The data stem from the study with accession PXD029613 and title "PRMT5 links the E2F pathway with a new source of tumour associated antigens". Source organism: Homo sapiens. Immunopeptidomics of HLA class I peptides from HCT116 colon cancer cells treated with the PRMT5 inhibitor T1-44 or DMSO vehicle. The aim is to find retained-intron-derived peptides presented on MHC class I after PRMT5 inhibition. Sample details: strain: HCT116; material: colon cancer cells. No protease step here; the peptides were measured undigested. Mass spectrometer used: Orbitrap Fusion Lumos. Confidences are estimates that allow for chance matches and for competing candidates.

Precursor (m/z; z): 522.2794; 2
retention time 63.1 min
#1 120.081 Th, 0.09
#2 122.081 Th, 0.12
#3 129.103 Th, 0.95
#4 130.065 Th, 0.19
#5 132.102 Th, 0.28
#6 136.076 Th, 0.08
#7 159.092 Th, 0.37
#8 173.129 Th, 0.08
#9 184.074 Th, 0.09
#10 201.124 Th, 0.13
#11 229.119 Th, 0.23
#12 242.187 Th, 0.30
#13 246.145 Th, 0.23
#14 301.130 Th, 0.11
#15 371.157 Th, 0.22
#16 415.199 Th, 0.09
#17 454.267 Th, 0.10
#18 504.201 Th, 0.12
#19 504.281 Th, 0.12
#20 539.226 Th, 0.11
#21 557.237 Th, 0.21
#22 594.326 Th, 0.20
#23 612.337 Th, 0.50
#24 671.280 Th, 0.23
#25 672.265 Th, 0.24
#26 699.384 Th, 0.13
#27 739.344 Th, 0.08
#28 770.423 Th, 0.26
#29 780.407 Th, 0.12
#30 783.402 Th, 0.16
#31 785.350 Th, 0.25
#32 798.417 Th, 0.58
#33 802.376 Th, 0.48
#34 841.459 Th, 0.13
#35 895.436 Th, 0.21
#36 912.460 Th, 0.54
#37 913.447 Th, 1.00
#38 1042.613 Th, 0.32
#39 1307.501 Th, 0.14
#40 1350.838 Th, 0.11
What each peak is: y1 at 132.10, y2 at 246.15, y7 at 802.38, b2 at 242.19, b4 at 454.27, b6 at 612.34, b7 at 798.42, b8 at 912.46, y2-17 at 229.12, y3-17 at 415.20, y7-17 at 785.35, b6-18 at 594.33, b7-18 at 780.41, b8-17 at 895.44, a7 at 770.42, internal-WN at 301.13, internal-PDGT at 371.16, internal-PDGTW at 557.24, internal-PDGTWN at 671.28, immonium W at 159.09
Peptide call: KLPDGTWNL (confident)
Modified residues: none
Formula: C48H74N12O14
Monoisotopic mass: 1042.5447 Da
Protein match: Dual specificity tyrosine-phosphorylation-regulated kinase 1A (DYRK1A, Q13627)
Location: 397-405
Organism: Homo sapiens
Stretches of unproven order: K1-L2, P3-D4, G5-T6